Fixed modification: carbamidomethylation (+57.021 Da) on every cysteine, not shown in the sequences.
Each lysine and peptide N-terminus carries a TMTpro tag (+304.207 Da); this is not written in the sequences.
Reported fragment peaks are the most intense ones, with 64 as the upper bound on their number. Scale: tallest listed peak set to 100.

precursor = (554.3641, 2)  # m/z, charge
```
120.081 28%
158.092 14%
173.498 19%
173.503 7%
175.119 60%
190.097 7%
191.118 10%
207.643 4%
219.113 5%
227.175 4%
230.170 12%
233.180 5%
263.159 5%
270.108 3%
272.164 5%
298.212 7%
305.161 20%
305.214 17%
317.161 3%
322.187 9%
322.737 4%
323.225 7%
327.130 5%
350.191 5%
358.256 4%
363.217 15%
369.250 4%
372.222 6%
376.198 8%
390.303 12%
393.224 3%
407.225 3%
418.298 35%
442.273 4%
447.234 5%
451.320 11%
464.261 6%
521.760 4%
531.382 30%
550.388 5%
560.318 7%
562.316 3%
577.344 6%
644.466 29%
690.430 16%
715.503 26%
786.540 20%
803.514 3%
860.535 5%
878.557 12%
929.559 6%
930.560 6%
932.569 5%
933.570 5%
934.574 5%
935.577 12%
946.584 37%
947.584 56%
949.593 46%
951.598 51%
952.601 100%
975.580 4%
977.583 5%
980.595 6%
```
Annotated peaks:
175.119: y1
322.187: y2
393.224: y3
464.261: y4
577.344: y5
690.430: y6
418.298: b1
531.382: b2
644.466: b3
715.503: b4
786.540: b5
158.092: y1-NH3
305.161: y2-NH3
376.198: y3-NH3
447.234: y4-NH3
560.318: y5-NH3
390.303: a1
298.212: ILA internal
369.250: ILAA internal
120.081: Imm-F
305.214: cleaved tag
Top candidate: IILAAFR
Estimated probability: 99%
Precursor mass error: -0.0 ppm
Explained intensity: 41%
Cleavages seen: 6 of 6
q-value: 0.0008
Source protein: V-type proton ATPase subunit H (Atp6v1h, A0A8I5ZWI2)
Residues: 284-290
Observed mass: 1106.714 Da
Order not shown by the fragments: none

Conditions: Sample source (organism): Rattus norvegicus. The sample: material: whole brain. Enzymatic digestion was performed using trypsin. The peptide ions were fragmented by HCD; the mass spectrometer was Orbitrap Fusion.